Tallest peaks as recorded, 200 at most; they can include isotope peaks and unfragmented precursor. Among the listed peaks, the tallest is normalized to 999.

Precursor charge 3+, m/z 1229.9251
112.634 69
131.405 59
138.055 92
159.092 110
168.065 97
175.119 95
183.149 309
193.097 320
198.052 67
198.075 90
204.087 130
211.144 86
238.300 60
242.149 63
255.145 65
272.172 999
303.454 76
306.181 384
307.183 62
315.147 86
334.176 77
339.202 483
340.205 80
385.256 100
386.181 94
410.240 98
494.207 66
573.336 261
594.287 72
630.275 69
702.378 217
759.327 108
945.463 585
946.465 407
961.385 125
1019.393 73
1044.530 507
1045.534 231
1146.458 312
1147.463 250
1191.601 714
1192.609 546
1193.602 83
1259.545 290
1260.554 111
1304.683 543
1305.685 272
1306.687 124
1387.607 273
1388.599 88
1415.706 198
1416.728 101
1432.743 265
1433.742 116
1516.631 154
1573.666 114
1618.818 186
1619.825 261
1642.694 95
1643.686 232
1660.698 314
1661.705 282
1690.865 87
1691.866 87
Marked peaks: 175.119: y1+ +R, 272.172: y2+ +P, 385.256: y3+ +I, 573.336: y5+ +ST, 702.378: y6+ +E, 945.463: y8+ +NE, 1044.530: y9+ +V, 1191.601: y10+ +F, 1304.683: y11+ +L, 1432.743: y12+ +Q, 1618.818: y13+ +W, 334.176: b2+ +[Carbamidomethyl]-YL, 494.207: b3+ +C[Carbamidomethyl], 759.327: b6+ +GAH, 961.385: b8+ +SD, 1146.458: b10+ +GQ, 1259.545: b11+ +L, 630.275: b11++, 1387.607: b12+ +Q, 1573.666: b14+ +EG, 1660.698: b15+ +S, 255.145: y2-NH3+, 1415.706: y12-NH3+, 1642.694: b15-H2O+, 1643.686: b15-NH3+, 193.097: a1+, 306.181: a2+, 183.149: PI-CO internal, 211.144: PI internal, 242.149: QL internal, 315.147: WQ internal, 339.202: PIQ internal, 386.181: QAW internal, 410.240: PIQA internal, 159.092: imm. W, 307.183: a2+ isotope, 340.205: PIQ internal isotope, 946.465: y8+ isotope, 1045.534: y9+ isotope, 1147.463: b10+ isotope, 1192.609: y10+ isotope, 1260.554: b11+ isotope, 1305.685: y11+ isotope, 1306.687: y11+ 2nd isotope, 1388.599: b12+ isotope, 1433.742: y12+ isotope, 1619.825: y13+ isotope, 1661.705: b15+ isotope
Best match: [Carbamidomethyl]-YLC[Carbamidomethyl]GAHSDGQLQEGSPIQAWQLFVNEESTIPR (tentative, 55%); or anything else (tentative, 45%)
Observed mass: 3686.753 Da

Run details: The sample is from Homo sapiens. Experimental condition: material: sputum. Peptides were generated by digestion with trypsin. Instrument = Q Exactive HF.